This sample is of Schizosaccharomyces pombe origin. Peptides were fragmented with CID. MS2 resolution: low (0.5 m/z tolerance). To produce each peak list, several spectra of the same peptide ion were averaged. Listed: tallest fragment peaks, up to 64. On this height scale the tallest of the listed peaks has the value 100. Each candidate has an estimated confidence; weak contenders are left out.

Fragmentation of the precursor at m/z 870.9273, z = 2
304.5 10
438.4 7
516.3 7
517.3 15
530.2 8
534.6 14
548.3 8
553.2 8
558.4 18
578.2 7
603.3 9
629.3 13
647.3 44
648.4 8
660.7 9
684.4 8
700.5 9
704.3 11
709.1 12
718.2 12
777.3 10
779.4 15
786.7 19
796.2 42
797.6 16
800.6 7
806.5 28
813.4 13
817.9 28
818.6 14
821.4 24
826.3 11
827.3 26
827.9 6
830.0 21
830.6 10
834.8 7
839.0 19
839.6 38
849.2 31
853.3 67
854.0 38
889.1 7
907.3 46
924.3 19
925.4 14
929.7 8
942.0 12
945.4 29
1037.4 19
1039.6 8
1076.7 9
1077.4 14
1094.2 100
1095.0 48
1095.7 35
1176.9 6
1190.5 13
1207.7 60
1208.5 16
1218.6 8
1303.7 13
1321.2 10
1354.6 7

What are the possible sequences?
VASYIIGLQNEDGSM[+15.9949]K
Reliability: 99%
Could also be: none in contention

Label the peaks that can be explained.
y10 1094.2
y11 1207.7
y10 isotope 1095.0
y8-NH3 907.3
b6 647.3
y7 796.2
b9 945.4
y15 2+ 821.4
y8 924.3
y9 1037.4
y11 isotope 1208.5
y10-NH3 1077.4
y8 isotope 925.4
b12 1303.7
b6-H2O 629.3
y11-NH3 1190.5
b7 704.3
y12 2+ 660.7
b6 isotope 648.4
y5 553.2
b5-H2O 516.3
y4 438.4

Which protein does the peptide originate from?
Geranylgeranyl transferase type-2 subunit beta (ptb1, P46960), residues 105 to 120.

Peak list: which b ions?
b6, b7, b9 and b12.